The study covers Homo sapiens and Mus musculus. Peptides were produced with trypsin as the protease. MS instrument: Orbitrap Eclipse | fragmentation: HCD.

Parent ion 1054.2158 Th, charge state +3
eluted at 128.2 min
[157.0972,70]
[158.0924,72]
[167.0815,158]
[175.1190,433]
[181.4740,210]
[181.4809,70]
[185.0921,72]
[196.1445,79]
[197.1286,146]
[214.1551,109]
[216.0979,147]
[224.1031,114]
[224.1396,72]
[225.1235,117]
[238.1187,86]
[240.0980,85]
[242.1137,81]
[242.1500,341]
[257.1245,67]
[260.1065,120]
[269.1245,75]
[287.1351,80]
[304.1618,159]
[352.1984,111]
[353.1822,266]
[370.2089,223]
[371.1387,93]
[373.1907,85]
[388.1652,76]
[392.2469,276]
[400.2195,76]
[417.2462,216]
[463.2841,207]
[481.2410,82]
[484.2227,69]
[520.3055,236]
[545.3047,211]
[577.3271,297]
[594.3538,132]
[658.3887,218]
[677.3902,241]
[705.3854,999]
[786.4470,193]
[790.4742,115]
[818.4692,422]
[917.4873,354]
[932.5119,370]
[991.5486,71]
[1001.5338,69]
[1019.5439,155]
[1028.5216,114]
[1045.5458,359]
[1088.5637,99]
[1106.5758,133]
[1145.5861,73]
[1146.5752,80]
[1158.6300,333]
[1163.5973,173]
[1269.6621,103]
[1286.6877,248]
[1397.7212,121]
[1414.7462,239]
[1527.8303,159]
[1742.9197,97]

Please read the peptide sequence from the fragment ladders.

Neutral precursor mass: 3159.626 Da, from m/z 1054.2158 at charge 3+.

y fragments, read from the C-terminus, starting with one water and one proton (19.018):
y1 175.1190: +156.1012 = R
y2 304.1618: +129.0428 = E
y3 417.2462: +113.0844 = L/I
y4 545.3047: +128.0585 = Q
y5 658.3887: +113.0840 = L/I
y6 786.4470: +128.0583 = Q
y7 917.4873: +131.0403 = M
y8 1045.5458: +128.0585 = Q
y9 1158.6300: +113.0842 = L/I
y10 1286.6877: +128.0577 = Q
y11 1414.7462: +128.0585 = Q
y12 1527.8303: +113.0841 = L/I
y14 1742.9197: +215.0894 = tentatively N + T, or Q + S, order unknown
Last y ion to whole peptide (MH+): 1417.71 = an open gap

b series | from N-terminus | start H+ (1.007):
b1 392.2469: +391.2396 = S with the terminal +304.21
b2 463.2841: +71.0372 = A
b3 520.3055: +57.0214 = G
b4 577.3271: +57.0216 = G
b5 705.3854: +128.0583 = Q
b6 818.4692: +113.0838 = L/I
b7 932.5119: +114.0427 = N
b8 1019.5439: +87.0320 = S
b9 1106.5758: +87.0319 = S
b10 1163.5973: +57.0215 = G

Given the precursor mass, the b ion at 1163.5973 and the y ion at 1742.9197 break bonds that are 255.12 apart: an open gap

Sequence with mass gaps: [TMTpro]-SAGGQLNSSG(255.12 Da)(215.0894 Da)LQQLQMQLQLER. L is written for L/I.

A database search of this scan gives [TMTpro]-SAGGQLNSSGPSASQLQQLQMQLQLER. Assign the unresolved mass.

- PSA: calculated 255.122, observed 255.12
- SQ: calculated 215.091, observed 215.0894
Whole peptide: calculated 3159.627 Da, measured 3159.626.

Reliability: secure
Annotated peaks:
157.0972 int. PS-28
158.0924 y1-17
167.0815 int. PS-18
175.1190 y1
185.0921 int. PS
214.1551 int. QL-28
216.0979 int. SQ
224.1031 int. SGP-18
242.1137 int. SGP
242.1500 int. QL
257.1245 int. QQ
260.1065 int. QM
287.1351 y2-17
304.1618 y2
370.2089 int. QLQ
373.1907 int. LQM
388.1652 int. QMQ
392.2469 b1
400.2195 y3-17
417.2462 y3
463.2841 b2
520.3055 b3
545.3047 y4
577.3271 b4
658.3887 y5
677.3902 a5
705.3854 b5
786.4470 y6
790.4742 a6
818.4692 b6
917.4873 y7
932.5119 b7
991.5486 a8
1001.5338 b8-18
1019.5439 b8
1028.5216 y8-17
1045.5458 y8
1088.5637 b9-18
1106.5758 b9
1145.5861 b10-18
1146.5752 b10-17
1158.6300 y9
1163.5973 b10
1269.6621 y10-17
1286.6877 y10
1397.7212 y11-17
1414.7462 y11
1527.8303 y12
1742.9197 y14